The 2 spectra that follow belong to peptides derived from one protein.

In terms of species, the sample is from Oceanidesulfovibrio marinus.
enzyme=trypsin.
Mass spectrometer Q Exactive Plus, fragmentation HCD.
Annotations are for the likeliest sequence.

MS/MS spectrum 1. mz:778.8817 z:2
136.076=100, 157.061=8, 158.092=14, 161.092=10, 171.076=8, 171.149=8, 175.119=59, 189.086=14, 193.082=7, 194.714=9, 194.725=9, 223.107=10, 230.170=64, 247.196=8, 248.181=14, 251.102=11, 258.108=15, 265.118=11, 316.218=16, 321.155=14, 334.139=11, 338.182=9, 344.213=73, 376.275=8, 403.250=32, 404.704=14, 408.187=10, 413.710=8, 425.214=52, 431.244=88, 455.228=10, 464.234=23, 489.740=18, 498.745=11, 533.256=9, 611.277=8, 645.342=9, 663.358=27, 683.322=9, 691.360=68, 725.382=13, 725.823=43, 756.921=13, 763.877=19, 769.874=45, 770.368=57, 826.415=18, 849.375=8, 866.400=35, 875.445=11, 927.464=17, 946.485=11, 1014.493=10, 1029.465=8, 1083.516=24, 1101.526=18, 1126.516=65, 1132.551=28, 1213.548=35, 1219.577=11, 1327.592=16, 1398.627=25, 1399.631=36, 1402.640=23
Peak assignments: 136.076 [Imm-Y], 158.092 [y1-NH3+], 175.119 [y1+], 223.107 [int SY-CO], 230.170 [tag ion], 251.102 [int SY], 258.108 [int AGE], 316.218 [a1+], 321.155 [y2-NH3+], 338.182 [y2+], 344.213 [b1+], 403.250 [a2+], 408.187 [y3-NH3+], 425.214 [y3+], 431.244 [b2+], 611.277 [y5+], 691.360 [b4+], 769.874 [parent-H2O++], 770.368 [parent-NH3++], 849.375 [y8-NH3+], 866.400 [y8+], 875.445 [b6+], 946.485 [b7+], 1029.465 [y9+], 1126.516 [y10+], 1132.551 [b9+], 1213.548 [y11+], 1219.577 [b10+]
Best candidate: [TMT6plex]-NSPYPSAGESYR
Probability correct: 99%

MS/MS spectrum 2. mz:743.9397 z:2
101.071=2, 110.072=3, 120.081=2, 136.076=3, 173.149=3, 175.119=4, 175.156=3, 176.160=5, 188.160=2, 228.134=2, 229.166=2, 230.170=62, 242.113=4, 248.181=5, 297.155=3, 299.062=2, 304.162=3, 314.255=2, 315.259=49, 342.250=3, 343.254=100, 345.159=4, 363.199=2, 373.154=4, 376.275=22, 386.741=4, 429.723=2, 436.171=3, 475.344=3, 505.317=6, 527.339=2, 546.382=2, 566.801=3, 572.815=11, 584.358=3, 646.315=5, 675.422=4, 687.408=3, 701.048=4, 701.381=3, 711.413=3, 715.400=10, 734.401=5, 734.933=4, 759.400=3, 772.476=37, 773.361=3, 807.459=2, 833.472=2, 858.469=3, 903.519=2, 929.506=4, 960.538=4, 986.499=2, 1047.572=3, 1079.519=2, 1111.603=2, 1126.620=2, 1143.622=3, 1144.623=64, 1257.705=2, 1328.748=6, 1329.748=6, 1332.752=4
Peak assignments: 230.170 [tag ion], 242.113 [int PSG], 315.259 [a1+], 343.254 [b1+], 373.154 [int PSGM], 376.275 [y1+], 386.741 [y5++], 505.317 [y2+], 527.339 [b3+], 572.815 [y9++], 584.358 [b4+], 675.422 [y4+], 687.408 [a5+], 715.400 [b5+], 734.933 [parent-H2O++], 772.476 [y5+], 903.519 [y6+], 960.538 [y7+], 1047.572 [y8+], 1111.603 [b9+], 1126.620 [y9-H2O+], 1144.623 [y9+]
Best candidate: [TMT6plex]-IPSGMPGLEK[TMT6plex]
Probability correct: 99%

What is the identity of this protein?
Restriction endonuclease subunit R (E8L03_10900, A0ABX6NGR6).

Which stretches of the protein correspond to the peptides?
IPSGMPGLEK (183-192), NSPYPSAGESYR (735-746).

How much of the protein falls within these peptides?
They cover 22 of 878 residues (3%).